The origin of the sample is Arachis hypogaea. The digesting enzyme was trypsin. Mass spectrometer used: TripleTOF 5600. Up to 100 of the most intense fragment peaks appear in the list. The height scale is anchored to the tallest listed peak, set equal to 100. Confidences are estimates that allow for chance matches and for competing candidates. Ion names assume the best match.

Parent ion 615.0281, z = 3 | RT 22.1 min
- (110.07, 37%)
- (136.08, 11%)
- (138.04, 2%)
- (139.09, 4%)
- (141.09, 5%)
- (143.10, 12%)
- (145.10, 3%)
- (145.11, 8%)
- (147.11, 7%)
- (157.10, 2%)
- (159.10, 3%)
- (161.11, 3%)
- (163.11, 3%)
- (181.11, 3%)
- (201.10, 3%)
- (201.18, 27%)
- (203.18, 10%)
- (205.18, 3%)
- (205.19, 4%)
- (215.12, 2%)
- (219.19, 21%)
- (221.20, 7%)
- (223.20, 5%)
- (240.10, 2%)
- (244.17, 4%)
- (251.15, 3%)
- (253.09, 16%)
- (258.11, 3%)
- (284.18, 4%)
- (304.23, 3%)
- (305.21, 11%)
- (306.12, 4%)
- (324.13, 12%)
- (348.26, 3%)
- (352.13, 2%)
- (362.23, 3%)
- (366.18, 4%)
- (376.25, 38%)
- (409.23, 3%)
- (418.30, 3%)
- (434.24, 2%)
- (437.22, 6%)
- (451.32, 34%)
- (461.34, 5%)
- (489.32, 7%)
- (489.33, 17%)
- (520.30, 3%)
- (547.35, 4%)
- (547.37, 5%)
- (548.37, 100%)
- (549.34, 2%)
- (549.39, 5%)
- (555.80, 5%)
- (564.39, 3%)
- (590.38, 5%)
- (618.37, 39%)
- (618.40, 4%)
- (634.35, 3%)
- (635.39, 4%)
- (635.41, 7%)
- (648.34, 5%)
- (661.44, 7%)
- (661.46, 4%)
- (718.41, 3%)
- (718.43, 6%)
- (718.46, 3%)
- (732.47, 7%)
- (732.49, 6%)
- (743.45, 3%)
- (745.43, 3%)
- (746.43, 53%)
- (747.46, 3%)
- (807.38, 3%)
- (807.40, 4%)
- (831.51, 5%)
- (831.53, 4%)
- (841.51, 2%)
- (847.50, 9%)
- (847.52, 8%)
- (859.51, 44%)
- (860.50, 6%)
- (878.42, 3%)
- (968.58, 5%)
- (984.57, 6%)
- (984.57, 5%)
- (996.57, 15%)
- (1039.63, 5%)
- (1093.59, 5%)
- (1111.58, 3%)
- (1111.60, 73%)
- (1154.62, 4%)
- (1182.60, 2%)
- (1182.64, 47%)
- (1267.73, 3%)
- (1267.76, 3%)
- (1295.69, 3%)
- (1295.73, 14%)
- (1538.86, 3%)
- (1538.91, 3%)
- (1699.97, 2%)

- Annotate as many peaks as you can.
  {"immonium H": 110.07, "LH internal": 251.15, "HD internal": 253.09, "EQ internal": 258.11, "HDA internal": 324.13, "a1": 348.26, "b1": 376.25, "LHDA internal": 437.22, "y1": 451.32, "a2": 461.34, "b2": 489.33, "y2": 548.37, "y7 2+": 549.34, "a3": 590.38, "b3": 618.37, "y3": 661.46, "a4": 718.43, "y4": 732.49, "b4": 746.43, "b5-H2O": 841.51, "y5": 847.52, "b5": 859.51, "a6": 968.58, "y6": 984.57, "b6": 996.57, "b7-H2O": 1093.59, "b7": 1111.60, "b8": 1182.64, "a9": 1267.73, "b9": 1295.73}

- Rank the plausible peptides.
  [+304.2054]-ALEQLHDALPK[+304.2054] - 99%

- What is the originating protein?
  Superoxide dismutase (Ahy_B10g104164, A0A444X4W6), residues 76 to 86 (not unique: other genes encoding it, 1).

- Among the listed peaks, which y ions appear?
  y1, y2, y3, y4, y5, y6 and y7.

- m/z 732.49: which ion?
  At m/z 732.49: y4, corresponding to the last 4 residues (ALPK), charge 1+.

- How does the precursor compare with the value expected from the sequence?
  Theoretical m/z = 615.0348, thus error = -10.8 ppm.